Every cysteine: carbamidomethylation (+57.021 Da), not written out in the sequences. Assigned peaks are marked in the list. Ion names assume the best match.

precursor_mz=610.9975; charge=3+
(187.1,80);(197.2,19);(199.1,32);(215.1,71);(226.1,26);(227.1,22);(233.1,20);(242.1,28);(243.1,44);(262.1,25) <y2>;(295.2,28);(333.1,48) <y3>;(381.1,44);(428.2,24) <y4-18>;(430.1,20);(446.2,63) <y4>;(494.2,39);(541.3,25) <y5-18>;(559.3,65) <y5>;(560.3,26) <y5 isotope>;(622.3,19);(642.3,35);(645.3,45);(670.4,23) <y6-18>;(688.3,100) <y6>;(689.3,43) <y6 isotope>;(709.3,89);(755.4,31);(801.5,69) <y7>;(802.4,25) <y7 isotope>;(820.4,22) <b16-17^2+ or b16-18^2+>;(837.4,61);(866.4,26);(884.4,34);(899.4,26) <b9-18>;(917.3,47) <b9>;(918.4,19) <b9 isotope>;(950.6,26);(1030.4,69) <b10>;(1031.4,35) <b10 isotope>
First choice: KGLGTDEDTLIEILASR, 90%
Theoretical neutral mass: 1829.9735 Da | Precursor error: -1.5 ppm | Explained intensity: 47% | Bond coverage: 7 of 16 | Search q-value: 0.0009 | Observed mass: 1829.971 Da | Cleavage: one end was not made by the enzyme | Residues whose order the peaks leave open: K1-T9, S16-R17

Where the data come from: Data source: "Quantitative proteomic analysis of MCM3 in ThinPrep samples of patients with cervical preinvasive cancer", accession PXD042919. The analysed material came from Homo sapiens. Proteins were subjected to digestion with trypsin. Low-resolution MS/MS; allow 0.5 m/z on fragment masses.